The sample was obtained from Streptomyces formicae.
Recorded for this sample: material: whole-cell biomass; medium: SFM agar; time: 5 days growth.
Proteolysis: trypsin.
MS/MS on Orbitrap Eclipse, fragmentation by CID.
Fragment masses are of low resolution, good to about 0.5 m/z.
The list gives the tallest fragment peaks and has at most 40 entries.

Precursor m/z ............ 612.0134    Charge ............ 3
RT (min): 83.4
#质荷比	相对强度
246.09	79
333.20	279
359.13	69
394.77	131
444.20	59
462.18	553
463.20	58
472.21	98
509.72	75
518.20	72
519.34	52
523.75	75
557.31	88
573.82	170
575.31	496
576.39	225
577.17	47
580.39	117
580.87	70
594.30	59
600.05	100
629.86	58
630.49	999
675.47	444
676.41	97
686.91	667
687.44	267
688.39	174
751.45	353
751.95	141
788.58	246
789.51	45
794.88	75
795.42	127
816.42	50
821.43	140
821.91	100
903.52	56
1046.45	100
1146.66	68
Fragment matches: 246.09 y2, 333.20 y3, 394.77 b5^2, 444.20 y4-H2O, 462.18 y4, 463.20 y4+i, 509.72 b7^2, 523.75 y9^2, 557.31 y5-H2O, 573.82 b8^2, 575.31 y5, 580.39 y10^2, 629.86 y11^2, 630.49 b9^2, 675.47 b4, 676.41 b4+i, 686.91 b10^2, 688.39 y6, 751.45 b11^2, 788.58 b5, 789.51 b5+i, 795.42 b12^2, 816.42 y7, 821.43 b13-H2O^2, 903.52 b6, 1046.45 y9, 1146.66 b8
First choice: (tmtpro)-TIGVIDDQLLESAR (confidence 99%)
Modifications: a TMTpro tag on the N-terminus; Chemical formula: C73[13C]7H137N19[15N]2O27; Theoretical neutral mass: 1833.0168 Da; Precursor error: +0.8 ppm; Share of listed intensity explained: 81%; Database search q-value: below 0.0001; Species: Streptomyces formicae